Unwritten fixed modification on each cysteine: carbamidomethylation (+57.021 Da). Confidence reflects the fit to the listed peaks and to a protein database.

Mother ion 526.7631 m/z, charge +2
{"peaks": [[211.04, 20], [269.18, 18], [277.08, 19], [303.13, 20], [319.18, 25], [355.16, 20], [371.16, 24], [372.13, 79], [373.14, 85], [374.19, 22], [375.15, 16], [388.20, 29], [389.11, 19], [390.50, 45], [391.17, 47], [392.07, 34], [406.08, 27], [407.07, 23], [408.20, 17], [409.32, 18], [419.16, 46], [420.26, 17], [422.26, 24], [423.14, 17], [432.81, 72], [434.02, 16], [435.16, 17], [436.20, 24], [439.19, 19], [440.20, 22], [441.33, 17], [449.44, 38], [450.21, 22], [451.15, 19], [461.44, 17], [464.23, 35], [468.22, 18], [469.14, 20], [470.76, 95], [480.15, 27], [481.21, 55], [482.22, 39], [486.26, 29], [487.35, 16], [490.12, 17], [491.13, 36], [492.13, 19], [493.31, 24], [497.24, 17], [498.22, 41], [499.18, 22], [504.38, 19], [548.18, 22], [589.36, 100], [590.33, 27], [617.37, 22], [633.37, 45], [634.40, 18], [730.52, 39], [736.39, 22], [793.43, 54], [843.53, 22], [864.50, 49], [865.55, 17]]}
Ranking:
1. GMAGFGANLSK (confidence 0.99)
Chemical formula: C45H73N13O14S
Error: -0.4 ppm
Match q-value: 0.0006
Protein match: GMP reductase (GMPR, V5BAV1)
Location: 400-410
Taxon: Trypanosoma cruzi
Precursor neutral mass: 1051.512 Da
Peak annotations:
432.81,y9++
461.44,y4
464.23,b5
498.22,y10++
589.36,y6
590.33,y6 isotope
736.39,y7
793.43,y8
864.50,y9
865.55,y9 isotope

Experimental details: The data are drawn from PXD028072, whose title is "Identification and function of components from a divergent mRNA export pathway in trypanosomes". The sample comes from Trypanosoma cruzi Dm28c. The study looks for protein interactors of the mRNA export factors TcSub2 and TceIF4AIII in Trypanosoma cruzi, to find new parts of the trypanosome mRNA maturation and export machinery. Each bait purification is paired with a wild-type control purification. The sample: strain: Dm28c; genotype: wild type. Digested with trypsin. Measurements were performed with LTQ Orbitrap XL ETD as the instrument. MS2 resolution: low (0.5 m/z tolerance).